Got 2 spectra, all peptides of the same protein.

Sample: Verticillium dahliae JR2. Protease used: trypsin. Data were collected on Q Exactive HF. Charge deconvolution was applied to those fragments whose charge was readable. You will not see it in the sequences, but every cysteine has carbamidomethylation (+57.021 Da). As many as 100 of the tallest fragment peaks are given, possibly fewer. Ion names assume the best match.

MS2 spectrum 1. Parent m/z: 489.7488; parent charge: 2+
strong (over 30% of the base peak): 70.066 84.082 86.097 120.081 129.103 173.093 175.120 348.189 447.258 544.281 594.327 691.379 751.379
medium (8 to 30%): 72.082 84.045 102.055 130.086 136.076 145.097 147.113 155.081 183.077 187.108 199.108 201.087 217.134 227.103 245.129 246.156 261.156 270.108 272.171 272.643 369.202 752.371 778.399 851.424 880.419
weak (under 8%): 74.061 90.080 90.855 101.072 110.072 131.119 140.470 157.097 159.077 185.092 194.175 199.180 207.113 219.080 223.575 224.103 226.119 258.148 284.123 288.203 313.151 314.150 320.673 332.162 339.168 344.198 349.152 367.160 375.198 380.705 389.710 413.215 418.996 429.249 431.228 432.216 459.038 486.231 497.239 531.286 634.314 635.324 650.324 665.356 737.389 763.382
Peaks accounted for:
147.11  y1
261.16  y2
348.19  y3
447.26  y4
594.33  y5
691.38  y6
389.71  y7++
201.09  b2
129.10  y1-H2O
130.09  y1-NH3
429.25  y4-H2O
380.71  y7-H2O++
183.08  b2-H2O
270.11  b3-H2O
367.16  b4-H2O
102.06  a1
173.09  a2
157.10  int. SP-CO
159.08  int. AS
185.09  int. SP
187.11  int. VS
217.13  int. PF-CO
245.13  int. PF
314.15  int. SPF-H2O
332.16  int. SPF
344.20  int. PFV
431.23  int. SPFV
70.07  Imm-P
72.08  Imm-V
84.05  Imm-E-H2O
84.08  Imm-K-NH3
120.08  Imm-F
Likeliest peptide: EASPFVSNK, confident, 99%

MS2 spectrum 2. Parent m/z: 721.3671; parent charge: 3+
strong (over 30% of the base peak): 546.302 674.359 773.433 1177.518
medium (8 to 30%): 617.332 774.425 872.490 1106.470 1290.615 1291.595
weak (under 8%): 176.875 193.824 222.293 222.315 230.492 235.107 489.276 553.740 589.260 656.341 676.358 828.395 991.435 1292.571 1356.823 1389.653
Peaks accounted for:
489.28  y5
546.30  y6
617.33  y7
674.36  y8
773.43  y9
872.49  y10
235.11  b2
828.40  b7
991.44  b8
1106.47  b9
553.74  b9++
1177.52  b10
589.26  b10++
1290.62  b11
1389.65  b12
656.34  y8-H2O
Likeliest peptide: YAVIDHEYDAIVVGAGGSGLR, confident, 99%

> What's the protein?
Succinate dehydrogenase [ubiquinone] flavoprotein subunit, mitochondrial (BJF96_g2083, A0A2J8F223).

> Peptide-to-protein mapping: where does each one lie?
EASPFVSNK (46-54), YAVIDHEYDAIVVGAGGSGLR (55-75).

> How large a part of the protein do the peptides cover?
Sequence coverage is 5% (30 of 648 residues).